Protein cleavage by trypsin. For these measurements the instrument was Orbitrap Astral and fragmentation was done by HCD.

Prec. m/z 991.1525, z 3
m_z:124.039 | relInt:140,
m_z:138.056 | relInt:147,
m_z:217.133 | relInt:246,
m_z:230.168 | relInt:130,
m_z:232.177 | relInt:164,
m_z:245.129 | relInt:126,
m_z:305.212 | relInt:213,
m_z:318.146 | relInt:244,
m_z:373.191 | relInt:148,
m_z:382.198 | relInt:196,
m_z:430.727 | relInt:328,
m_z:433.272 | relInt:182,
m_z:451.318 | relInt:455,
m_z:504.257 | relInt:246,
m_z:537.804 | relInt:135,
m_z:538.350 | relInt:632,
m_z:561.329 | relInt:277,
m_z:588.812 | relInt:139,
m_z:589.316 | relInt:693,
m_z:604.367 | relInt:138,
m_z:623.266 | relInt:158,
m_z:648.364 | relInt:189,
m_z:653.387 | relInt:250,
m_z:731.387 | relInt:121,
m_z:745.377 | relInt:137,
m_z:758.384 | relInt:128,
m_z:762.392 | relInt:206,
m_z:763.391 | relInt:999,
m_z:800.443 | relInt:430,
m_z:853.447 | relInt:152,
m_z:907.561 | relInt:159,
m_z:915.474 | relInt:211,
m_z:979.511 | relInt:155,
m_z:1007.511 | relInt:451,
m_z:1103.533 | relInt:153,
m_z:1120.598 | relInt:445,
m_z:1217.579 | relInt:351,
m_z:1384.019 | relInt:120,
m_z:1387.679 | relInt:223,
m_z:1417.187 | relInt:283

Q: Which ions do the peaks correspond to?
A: y1 (451.318) | y2 (538.350) | y3 (653.387) | y4 (800.443) | y5 (915.474) | y7 (1103.533) | y9 (1217.579) | y11 (1387.679) | b2 (433.272) | b3 (561.329) | b4 (648.364) | b5 (763.391) | b7 (1007.511) | b8 (1120.598) | b5-H2O (745.377) | a7 (979.511) | internal PF-CO (217.133) | internal PF (245.129) | internal LGM[Oxidation] (318.146) | intact tag (305.212)

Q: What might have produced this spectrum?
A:
1. [TMTpro]-AGQSDPFLGM[Oxidation]IM[Oxidation]GLGGGMDFDSK[TMTpro]: firm

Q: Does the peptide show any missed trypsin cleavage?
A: Count: 0.

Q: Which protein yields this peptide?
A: NAD-dependent protein deacetylase sirtuin-2 (SIRT2, Q8IXJ6), residues 290 to 312.